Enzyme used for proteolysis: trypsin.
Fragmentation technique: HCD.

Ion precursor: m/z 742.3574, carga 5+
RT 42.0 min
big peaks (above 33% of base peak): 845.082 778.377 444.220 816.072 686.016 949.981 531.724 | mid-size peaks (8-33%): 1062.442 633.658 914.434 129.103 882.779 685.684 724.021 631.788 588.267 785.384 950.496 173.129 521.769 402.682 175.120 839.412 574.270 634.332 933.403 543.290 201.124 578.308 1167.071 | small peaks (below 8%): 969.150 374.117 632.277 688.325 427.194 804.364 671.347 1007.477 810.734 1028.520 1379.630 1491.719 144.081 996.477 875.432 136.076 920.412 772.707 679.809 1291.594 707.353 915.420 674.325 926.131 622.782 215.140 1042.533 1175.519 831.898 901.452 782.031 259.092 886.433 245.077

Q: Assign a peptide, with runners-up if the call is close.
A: AKKDDMDEEISIYDGRWEIEELKENQVPGDR (almost certain, 99%)

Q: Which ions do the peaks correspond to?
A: 136.076 [imm(Y)], 173.129 [int(IS-CO)], 175.120 [y1], 201.124 [int(IS)], 245.077 [int(DE)], 259.092 [int(EE)], 374.117 [int(DEE)], 402.682 [b7++], 427.194 [y4-NH3], 444.220 [y4], 521.769 [y9++], 531.724 [b9++], 543.290 [y5], 578.308 [y10++], 588.267 [b10++], 622.782 [b11-H2O++], 631.788 [b11++], 671.347 [y6], 679.809 [b12-NH3++], 685.684 [y17+++], 686.016 [y17+++ isotope], 688.325 [b12++], 707.353 [y12++], 724.021 [y18+++], 778.377 [y19+++], 785.384 [y7], 804.364 [b7], 816.072 [y20+++], 845.082 [y21+++], 882.779 [y22+++], 914.434 [y8], 933.403 [b8], 1042.533 [y9], 1062.442 [b9], 1167.071 [y19++], 1175.519 [b10]

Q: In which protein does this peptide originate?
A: Calmegin (CLGN, O14967), residues 79 to 109.